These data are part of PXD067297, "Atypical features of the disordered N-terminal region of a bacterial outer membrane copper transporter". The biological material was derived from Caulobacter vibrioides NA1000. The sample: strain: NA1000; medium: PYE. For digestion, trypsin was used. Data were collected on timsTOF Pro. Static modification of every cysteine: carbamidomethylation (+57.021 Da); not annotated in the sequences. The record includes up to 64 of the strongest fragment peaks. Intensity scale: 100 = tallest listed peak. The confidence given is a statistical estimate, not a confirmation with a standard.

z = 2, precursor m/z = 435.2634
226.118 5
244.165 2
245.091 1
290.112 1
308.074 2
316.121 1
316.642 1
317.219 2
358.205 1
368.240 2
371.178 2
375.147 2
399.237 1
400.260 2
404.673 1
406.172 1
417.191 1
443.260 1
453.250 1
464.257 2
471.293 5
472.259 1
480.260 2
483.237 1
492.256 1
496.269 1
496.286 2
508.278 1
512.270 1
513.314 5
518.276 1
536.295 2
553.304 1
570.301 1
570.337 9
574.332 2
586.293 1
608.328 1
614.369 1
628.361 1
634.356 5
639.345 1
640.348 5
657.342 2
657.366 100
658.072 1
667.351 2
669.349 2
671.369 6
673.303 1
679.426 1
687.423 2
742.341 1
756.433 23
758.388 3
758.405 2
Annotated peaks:
mz,ion
513.314,y4
570.337,y5 +G
657.366,y6 +S
756.433,y7 +V
399.237,y3-17
496.286,y4-17
553.304,y5-17
639.345,y6-18
640.348,y6-17
226.118,internal PQ
Top candidate: IVSGPQIR
Probability correct: 0.99
PTMs: none; Elemental formula: C38H68N12O11; Backbone bonds with an ion: 4 of 7; Source protein: Metal-dependent hydrolase (CCNA_02012, A0A0H3C8R5); Neutral mass: 868.512 Da